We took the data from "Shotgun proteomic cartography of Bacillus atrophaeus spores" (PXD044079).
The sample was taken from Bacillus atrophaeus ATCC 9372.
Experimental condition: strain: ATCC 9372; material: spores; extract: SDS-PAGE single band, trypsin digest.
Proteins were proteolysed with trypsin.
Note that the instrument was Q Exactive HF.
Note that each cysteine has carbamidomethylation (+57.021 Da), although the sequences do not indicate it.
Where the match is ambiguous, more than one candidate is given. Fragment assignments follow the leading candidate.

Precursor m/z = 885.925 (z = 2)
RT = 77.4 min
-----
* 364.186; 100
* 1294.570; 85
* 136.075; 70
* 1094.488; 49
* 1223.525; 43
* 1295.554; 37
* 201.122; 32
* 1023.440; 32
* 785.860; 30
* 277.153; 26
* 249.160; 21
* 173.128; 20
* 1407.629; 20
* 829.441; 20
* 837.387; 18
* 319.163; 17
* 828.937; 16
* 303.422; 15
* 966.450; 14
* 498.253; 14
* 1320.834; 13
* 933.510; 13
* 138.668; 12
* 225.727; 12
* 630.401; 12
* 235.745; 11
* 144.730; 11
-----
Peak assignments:
498.253: y4
837.387: y7
1023.440: y9
1094.488: y10
1223.525: y11
1294.570: y12
1407.629: y13
785.860: y14^2
201.122: b2
364.186: b3
173.128: a2
249.160: LY-28 internal
277.153: LY internal
136.075: Y immonium
Best candidate: SLYIAEAGEHAMSYTK
Confidence: very high, 99%
Mods: none
Calculated monoisotopic mass: 1769.8294 Da
Matched intensity: 73%
Backbone bonds with an ion: 8 of 15
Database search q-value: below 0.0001
Source protein: Hydrolase (BATR1942_10110, A0ABM5LYV6)
Residues: 298-313
Organism: Bacillus atrophaeus